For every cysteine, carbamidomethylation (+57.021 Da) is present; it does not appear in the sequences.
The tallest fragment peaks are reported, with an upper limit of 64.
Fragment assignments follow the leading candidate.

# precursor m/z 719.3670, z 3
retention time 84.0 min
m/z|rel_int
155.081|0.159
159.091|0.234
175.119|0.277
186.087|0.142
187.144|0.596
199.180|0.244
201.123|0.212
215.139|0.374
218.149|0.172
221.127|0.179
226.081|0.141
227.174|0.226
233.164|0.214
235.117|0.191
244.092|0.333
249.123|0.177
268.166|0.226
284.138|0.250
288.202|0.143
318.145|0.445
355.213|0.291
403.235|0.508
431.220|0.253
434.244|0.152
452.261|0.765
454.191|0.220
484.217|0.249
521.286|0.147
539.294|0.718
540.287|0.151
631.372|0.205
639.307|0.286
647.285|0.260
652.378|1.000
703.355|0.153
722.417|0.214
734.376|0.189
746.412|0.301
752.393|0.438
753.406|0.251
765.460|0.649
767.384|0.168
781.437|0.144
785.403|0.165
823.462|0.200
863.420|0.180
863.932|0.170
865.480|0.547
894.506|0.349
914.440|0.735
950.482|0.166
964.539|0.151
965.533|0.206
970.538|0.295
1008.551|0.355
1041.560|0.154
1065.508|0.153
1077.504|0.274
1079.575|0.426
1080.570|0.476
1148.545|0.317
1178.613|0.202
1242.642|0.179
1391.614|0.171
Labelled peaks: internal PG = 155.081, Imm-W = 159.091, internal AN = 186.087, internal LL-CO = 199.180, y2-NH3 = 201.123, y2 = 218.149, internal NE-H2O = 226.081, internal LL = 227.174, internal PH = 235.117, internal NE = 244.092, internal PGI = 268.166, internal PW = 284.138, b3 = 318.145, y3 = 355.213, y4 = 452.261, internal PWAE = 484.217, y5-H2O = 521.286, y5 = 539.294, y10++ = 540.287, internal PWAEY = 647.285, y6 = 652.378, y7 = 765.460, b7-H2O = 767.384, b7 = 785.403, y15++ = 863.420, y8 = 894.506, b8 = 914.440, y9 = 1008.551, b9 = 1077.504, y10 = 1079.575, y10 M+1 = 1080.570, b10 = 1148.545, y11 = 1242.642, b12 = 1391.614
Best match: YPGIPWAEYANELLSPHAK, 0.98
Modifications: none; Molecular formula: C102H146N24O28; Monoisotopic mass: 2155.0738 Da; Precursor mass error: +2.5 ppm; Bond coverage: 13 of 18; Source protein: Membrane metallo-endopeptidase-like 1 (A0A7M7H6E2); Precursor neutral mass: 2155.079 Da; Stretches of unproven order: Y1-G3, P5-A7, A18-K19

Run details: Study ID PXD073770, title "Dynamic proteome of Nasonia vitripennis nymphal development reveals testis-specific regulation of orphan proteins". Sample source (organism): Nasonia vitripennis. Protein cleavage by trypsin. MS/MS acquired on Q Exactive HF.